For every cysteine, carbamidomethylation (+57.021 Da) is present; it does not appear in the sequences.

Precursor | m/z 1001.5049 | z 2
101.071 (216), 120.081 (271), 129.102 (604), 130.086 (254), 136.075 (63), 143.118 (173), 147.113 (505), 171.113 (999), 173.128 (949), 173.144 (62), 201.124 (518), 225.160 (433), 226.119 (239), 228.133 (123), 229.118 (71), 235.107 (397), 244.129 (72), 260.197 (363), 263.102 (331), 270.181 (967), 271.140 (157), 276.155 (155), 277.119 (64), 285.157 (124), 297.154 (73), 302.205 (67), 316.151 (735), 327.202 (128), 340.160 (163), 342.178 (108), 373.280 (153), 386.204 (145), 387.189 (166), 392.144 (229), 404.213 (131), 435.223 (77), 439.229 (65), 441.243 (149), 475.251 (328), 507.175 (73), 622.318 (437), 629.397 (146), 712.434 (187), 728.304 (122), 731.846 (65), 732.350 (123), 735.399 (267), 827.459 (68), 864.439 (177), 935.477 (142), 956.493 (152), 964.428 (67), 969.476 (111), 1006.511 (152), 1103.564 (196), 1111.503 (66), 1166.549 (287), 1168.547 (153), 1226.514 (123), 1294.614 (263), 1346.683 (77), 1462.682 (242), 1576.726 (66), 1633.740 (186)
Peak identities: 147.113: y1 +K, 276.155: y2 +E, 404.213: y3 +Q, 475.251: y4 +A, 622.318: y5 +F, 735.399: y6 +I, 864.439: y7 +E, 935.477: y8 +A, 1006.511: y9 +A, 1166.549: y10 +C, 1294.614: y12 +GA, 1462.682: y14 +PA, 731.846: y14++, 1576.726: y16 +GG, 1633.740: y17 +G, 171.113: b2 +VA, 270.181: b3 +V, 129.102: y1-H2O, 130.086: y1-NH3, 386.204: y3-H2O, 387.189: y3-NH3, 143.118: a2, 226.119: internal GPA, 271.140: internal VGGG, 297.154: internal PAGA, 327.202: internal AVVG, 101.071: immonium Q, 120.081: immonium F
Best candidate: VAVVGGGPAGACAAEIFAQEK
Conf.: 99%
Modified residues: only the fixed ones; Precursor error: -1.9 ppm; Matched intensity: 53%; Cleavages seen: 16 of 20; Protein match: FAD-binding domain-containing protein (PTTT1_LOCUS1494, A0A8J9WYH3); Protein positions: 42-62; Taxon: Phaeodactylum tricornutum; Order not shown by the fragments: V1-A2, P8-A9, G10-A11

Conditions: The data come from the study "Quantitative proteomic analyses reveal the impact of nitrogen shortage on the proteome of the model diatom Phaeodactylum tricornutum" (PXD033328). The sample was taken from Phaeodactylum tricornutum. Experimental condition: strain: Pt1 CCMP2561; material: cells; time: 7 days. The protein sample was treated with trypsin for digestion. Spectra from Q Exactive HF, fragmentation method HCD.